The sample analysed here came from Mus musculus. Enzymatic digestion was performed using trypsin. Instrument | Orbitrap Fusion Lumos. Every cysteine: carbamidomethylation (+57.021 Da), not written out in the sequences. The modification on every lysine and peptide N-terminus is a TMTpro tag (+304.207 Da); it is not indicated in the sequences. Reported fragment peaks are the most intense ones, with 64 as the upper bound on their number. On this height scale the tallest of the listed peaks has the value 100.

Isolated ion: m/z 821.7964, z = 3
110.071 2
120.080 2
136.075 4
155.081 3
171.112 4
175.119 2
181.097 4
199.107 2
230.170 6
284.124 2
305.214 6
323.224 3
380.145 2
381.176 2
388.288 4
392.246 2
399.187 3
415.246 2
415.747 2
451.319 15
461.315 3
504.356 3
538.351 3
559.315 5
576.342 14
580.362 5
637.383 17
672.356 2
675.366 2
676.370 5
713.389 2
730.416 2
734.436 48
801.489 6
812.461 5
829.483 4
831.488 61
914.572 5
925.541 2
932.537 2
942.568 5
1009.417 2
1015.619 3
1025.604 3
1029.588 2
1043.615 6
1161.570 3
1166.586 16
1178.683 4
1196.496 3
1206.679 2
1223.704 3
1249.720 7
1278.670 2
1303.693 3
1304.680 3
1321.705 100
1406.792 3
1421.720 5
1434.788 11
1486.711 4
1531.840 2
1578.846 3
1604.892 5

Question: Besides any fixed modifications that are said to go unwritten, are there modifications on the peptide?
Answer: No, none.

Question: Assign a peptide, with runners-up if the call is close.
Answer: RDPGVITYDLPTPPGEK (confident)

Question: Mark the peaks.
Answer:
136.075 → immonium Y
155.081 → int PG
171.112 → int PT-CO
181.097 → int PT-H2O
199.107 → int PT
284.124 → int PGE
305.214 → cleaved tag
380.145 → int TYD
381.176 → int PPGE
415.246 → b5 2+
415.747 → b5 2+ isotope
451.319 → y1
461.315 → b1
559.315 → b2-NH3
576.342 → b2
580.362 → y2
637.383 → y3
713.389 → b4-NH3
730.416 → b4
734.436 → y4
801.489 → a5
812.461 → b5-NH3
829.483 → b5
831.488 → y5
914.572 → a6
925.541 → b6-NH3
932.537 → y6
942.568 → b6
1015.619 → a7
1025.604 → b7-H2O
1029.588 → y7
1043.615 → b7
1178.683 → a8
1206.679 → b8
1303.693 → b9-H2O
1304.680 → b9-NH3
1321.705 → b9
1406.792 → a10
1434.788 → b10
1531.840 → b11

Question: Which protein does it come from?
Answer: Valine--tRNA ligase (Vars1, Q9Z1Q9), residues 272 to 288.